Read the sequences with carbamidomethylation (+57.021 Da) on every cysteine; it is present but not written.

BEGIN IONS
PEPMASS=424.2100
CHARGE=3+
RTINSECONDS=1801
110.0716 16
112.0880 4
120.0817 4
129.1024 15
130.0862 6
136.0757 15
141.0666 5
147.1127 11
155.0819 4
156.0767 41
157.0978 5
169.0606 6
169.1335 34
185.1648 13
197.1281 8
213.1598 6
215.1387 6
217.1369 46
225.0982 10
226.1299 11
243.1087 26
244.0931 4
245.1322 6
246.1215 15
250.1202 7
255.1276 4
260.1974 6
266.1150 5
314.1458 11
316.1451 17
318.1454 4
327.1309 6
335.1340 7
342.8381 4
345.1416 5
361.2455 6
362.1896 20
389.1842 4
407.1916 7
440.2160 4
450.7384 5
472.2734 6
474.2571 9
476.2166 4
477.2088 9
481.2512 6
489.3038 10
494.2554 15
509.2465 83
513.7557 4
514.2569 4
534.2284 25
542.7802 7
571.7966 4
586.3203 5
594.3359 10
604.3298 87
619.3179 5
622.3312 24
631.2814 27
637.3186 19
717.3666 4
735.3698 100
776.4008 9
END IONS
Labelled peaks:
y1 +H	156.0767
y2 +S	243.1087
y3 +A	314.1458
y4 +Y	477.2088
y5 +G	534.2284
y6 +P	631.2814
y6++	316.1451
y8++ +RL	450.7384
y9++ +S	494.2554
y10++ +P	542.7802
y10+++	362.1896
y2-H2O	225.0982
b2-H2O	169.0606
b3-H2O	266.1150
b5-H2O	509.2465
b5-H2O++	255.1276
b6-H2O	622.3312
b8-H2O	776.4008
int PGY	318.1454
int PGYA	389.1842
int PGYAS	476.2166
imm. H	110.0716
imm. R-NH3	112.0880
imm. Y	136.0757
Plausible peptides:
1. EGPSRLPGYASH: 99%
Matched intensity: 43%
Protein match: Nucleoside diphosphate-linked moiety X motif 6 (NUDT6, P53370)
Taxon: Homo sapiens
Observed mass: 1269.608 Da
Order not shown by the fragments: E1-G2, R5-L6

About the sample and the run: In terms of species, the sample is from Homo sapiens. Fragmentation method: HCD.